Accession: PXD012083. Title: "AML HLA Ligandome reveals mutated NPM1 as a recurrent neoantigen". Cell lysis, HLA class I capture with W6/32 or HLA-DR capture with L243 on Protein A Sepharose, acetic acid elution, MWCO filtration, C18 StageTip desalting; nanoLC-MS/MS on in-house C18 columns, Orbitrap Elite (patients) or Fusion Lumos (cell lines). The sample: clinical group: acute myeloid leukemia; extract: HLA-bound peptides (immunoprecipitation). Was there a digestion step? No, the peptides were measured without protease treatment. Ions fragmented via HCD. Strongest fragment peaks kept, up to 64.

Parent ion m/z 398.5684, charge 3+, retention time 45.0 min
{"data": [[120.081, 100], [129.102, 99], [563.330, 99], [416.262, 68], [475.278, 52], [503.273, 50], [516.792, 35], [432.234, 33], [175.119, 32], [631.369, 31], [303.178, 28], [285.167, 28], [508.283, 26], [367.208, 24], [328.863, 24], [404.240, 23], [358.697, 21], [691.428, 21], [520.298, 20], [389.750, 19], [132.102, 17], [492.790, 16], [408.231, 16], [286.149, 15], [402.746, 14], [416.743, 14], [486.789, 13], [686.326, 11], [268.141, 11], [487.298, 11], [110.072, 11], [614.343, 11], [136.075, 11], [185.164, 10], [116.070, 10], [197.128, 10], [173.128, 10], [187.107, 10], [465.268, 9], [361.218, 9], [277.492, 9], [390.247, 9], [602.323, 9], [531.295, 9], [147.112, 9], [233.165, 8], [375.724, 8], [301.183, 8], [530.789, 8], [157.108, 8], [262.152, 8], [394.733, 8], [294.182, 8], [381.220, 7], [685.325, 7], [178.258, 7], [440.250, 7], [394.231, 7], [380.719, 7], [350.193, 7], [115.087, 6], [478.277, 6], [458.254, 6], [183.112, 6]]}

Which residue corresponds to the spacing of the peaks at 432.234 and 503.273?
A residue mass of 71.037, that of alanine (A), matches the observed gap of 71.039.

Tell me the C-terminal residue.
Arginine, symbol R.

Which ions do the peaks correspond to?
120.081 [imm F], 563.330 [y4], 416.262 [y3], 475.278 [a4], 503.273 [b4], 432.234 [b3], 175.119 [y1], 631.369 [b5], 303.178 [y2], 285.167 [b2], 404.240 [a3], 691.428 [y5], 286.149 [y2-NH3], 268.141 [b2-NH3], 614.343 [b5-NH3], 157.108 [y1-H2O], 380.719 [b6-H2O^2+]

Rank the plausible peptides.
{"RQFAKFLQR": "firm"}

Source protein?
Unconventional myosin-If (MYO1F, O00160), residues 625 to 633.

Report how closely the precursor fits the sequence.
The error is +0.4 ppm, given a calculated m/z of 398.5682.

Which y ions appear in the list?
y1, y2, y3, y4 and y5.